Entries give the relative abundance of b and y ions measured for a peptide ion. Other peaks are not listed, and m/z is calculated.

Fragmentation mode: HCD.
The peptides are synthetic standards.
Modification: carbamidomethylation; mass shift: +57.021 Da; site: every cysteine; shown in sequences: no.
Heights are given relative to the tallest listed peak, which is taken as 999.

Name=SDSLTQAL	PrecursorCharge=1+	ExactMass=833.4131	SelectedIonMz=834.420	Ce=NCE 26
132.10 71 y1
203.07 44 b2
290.10 270 b3
331.20 367 y3
403.18 227 b4
432.25 441 y4
504.23 472 b5
545.33 58 y5
632.29 452 b6
703.33 999 b7
//

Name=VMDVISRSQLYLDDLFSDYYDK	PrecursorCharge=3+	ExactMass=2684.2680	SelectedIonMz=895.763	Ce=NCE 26
147.11 98 y1
231.12 224 b2
262.14 177 y2
346.14 359 b3
425.20 160 y3
445.21 181 b4
508.76 87 b9^2+
558.30 93 b5
565.31 207 b10^2+
588.27 188 y4
646.84 123 b11^2+
703.29 107 y5
703.38 60 b12^2+
760.89 89 b13^2+
790.33 555 y6
801.43 97 b7
818.41 155 b14^2+
888.46 83 b8
937.39 763 y7
1016.52 245 b9
1020.98 38 y16^2+
1050.48 208 y8
1064.50 240 y17^2+
1121.04 415 y18^2+
1129.60 540 b10
1165.50 270 y9
1170.57 179 y19^2+
1228.09 999 y20^2+
1280.53 599 y10
1292.67 290 b11
1393.62 264 y11
1520.78 41 b13
1556.68 151 y12
1635.80 50 b14
//

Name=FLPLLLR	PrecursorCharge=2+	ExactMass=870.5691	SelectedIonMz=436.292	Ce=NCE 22
175.12 5 y1
261.16 159 b2
288.20 7 y2
306.22 999 y5^2+
358.21 3 b3
362.76 15 y6^2+
401.29 38 y3
471.30 2 b4
514.37 25 y4
584.38 1 b5
611.42 630 y5
724.51 5 y6
//

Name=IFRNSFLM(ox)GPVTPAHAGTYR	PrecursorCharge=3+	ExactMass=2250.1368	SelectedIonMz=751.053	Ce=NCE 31
175.12 40 y1
338.18 25 y2
352.68 216 y6^2+
388.20 32 y7^2+
417.26 27 b3
436.72 358 y8^2+
487.25 192 y9^2+
496.25 113 y4
541.78 33 b9^2+
567.29 242 y5
585.31 85 y11^2+
613.82 97 y12^2+
618.34 28 b5
639.84 30 b11^2+
687.34 89 y13^2+
704.35 164 y6
765.40 156 b6
775.38 129 y7
872.44 999 y8
878.49 186 b7
973.48 259 y9
1025.52 223 b8
1072.55 60 y10
1082.55 203 b9
1169.61 63 y11
1226.63 95 y12
1278.67 49 b11
1379.71 57 b12
//

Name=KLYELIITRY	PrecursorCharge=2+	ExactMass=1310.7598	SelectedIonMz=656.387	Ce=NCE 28
182.08 71 y1
242.19 152 b2
338.18 22 y2
405.25 83 b3
439.23 90 y3
534.29 82 b4
552.31 222 y4
565.85 125 b9^2+
647.38 145 b5
665.40 327 y5
760.46 86 b6
778.48 359 y6
873.54 50 b7
907.52 336 y7
974.59 20 b8
1070.59 999 y8
1183.67 484 y9
//

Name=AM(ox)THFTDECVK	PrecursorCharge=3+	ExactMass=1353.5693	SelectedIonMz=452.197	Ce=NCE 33
147.11 575 y1
219.08 95 b2
229.10 35 b4^2+
246.18 292 y2
320.13 37 b3
406.21 409 y3
449.70 36 y7^2+
457.19 266 b4
475.19 43 b8^2+
518.23 720 y8^2+
535.25 551 y4
568.76 251 y9^2+
604.25 52 b5
642.27 253 y10^2+
650.28 621 y5
751.33 892 y6
820.33 56 b7
898.40 999 y7
949.37 62 b8
1035.46 113 y8
//

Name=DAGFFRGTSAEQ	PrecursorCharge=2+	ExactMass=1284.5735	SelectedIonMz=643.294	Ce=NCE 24
147.08 999 y1
187.07 125 b2
244.09 178 b3
276.12 207 y2
347.16 81 y3
391.16 124 b4
426.70 4 b8^2+
434.19 102 y4
448.22 8 y8^2+
470.22 11 b9^2+
505.74 44 b10^2+
521.75 40 y9^2+
535.24 15 y5
538.23 32 b5
550.26 112 y10^2+
570.26 142 b11^2+
585.78 13 y11^2+
592.26 47 y6
694.33 96 b6
748.36 97 y7
751.35 22 b7
852.40 159 b8
895.43 262 y8
939.43 127 b9
1010.47 388 b10
1042.50 37 y9
1099.52 95 y10
1139.51 699 b11
//

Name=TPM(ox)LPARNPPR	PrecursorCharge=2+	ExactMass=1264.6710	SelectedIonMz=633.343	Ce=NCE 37
175.12 999 y1
199.11 390 b2
272.17 157 y2
346.14 167 b3
369.22 793 y3
404.23 460 y7^2+
459.23 135 b4
460.77 419 y8^2+
483.27 338 y4
582.82 107 y10^2+
807.46 586 y7
897.46 139 b8
//

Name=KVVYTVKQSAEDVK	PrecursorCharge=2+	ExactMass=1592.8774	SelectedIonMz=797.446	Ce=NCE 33
147.11 722 y1
228.17 509 b2
246.18 999 y2
327.24 484 b3
490.30 184 b4
634.33 285 y11^2+
648.32 387 y6
674.86 535 b12^2+
683.86 392 y12^2+
776.38 395 y7
904.47 785 y8
1003.54 431 y9
1104.59 888 y10
1267.65 842 y11
1348.71 362 b12
1366.72 598 y12
//